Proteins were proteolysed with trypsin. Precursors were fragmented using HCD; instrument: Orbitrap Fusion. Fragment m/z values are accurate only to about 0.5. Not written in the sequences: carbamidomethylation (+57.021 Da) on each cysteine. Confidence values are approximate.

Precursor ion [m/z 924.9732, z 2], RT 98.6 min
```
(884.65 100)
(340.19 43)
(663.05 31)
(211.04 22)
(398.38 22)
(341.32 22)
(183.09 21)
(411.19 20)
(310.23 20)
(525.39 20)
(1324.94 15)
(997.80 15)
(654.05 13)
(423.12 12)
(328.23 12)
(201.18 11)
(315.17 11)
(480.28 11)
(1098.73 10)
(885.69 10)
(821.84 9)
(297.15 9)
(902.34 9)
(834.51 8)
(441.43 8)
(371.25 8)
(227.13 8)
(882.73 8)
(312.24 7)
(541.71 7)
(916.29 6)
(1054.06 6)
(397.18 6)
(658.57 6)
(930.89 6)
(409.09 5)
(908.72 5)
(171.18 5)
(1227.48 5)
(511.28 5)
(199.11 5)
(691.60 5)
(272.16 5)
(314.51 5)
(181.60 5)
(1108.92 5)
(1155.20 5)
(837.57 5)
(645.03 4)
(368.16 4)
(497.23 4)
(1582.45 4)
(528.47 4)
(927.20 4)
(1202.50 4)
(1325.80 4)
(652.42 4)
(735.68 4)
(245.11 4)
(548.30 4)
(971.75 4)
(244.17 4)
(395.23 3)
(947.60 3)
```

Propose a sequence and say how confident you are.
[Gln->pyro-Glu]-QVEANPETLPEFLGPPK (prob. 99%)

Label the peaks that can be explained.
y8 = 884.65, b3 = 340.19, y12(2+) = 663.05, b2 = 211.04, y4 = 398.38, a2 = 183.09, b4 = 411.19, b5 = 525.39, y12 = 1324.94, y9 = 997.80, y12-18(2+) = 654.05, y10 = 1098.73, y8+i = 885.69, b8-18 = 834.51, y2-17 = 227.13, a3 = 312.24, prec-18(2+) = 916.29, y6 = 658.57, y5 = 511.28, a5 = 497.23, y12+i = 1325.80, y2 = 244.17, b9-18 = 947.60

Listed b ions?
b2, b3, b4 and b5.

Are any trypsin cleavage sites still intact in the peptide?
It has none.